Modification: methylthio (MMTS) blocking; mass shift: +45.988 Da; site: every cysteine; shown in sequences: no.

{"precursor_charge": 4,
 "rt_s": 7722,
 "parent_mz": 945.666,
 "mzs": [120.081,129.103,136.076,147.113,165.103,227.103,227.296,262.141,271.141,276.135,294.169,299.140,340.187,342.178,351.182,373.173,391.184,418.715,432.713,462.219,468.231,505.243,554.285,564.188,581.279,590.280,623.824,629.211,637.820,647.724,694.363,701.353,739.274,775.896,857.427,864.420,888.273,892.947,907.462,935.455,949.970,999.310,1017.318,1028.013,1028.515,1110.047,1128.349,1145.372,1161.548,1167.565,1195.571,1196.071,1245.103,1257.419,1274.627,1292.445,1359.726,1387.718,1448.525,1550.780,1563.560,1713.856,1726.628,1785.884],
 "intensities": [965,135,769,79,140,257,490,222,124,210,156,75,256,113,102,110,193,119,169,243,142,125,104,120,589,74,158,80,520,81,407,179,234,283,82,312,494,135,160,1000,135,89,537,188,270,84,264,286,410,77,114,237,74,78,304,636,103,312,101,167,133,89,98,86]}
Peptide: unassigned

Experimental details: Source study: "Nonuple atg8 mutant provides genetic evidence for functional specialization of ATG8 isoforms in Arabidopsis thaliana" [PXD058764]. Material from Arabidopsis thaliana was analysed. Experimental condition: strain: Col-0; material: seedlings, 7-day-old; extract: streptavidin pull-down of biotinylated proteins, on-bead trypsin digest. Digestion: trypsin. Instrument used: Orbitrap Exploris 480. Fragmentation used: HCD.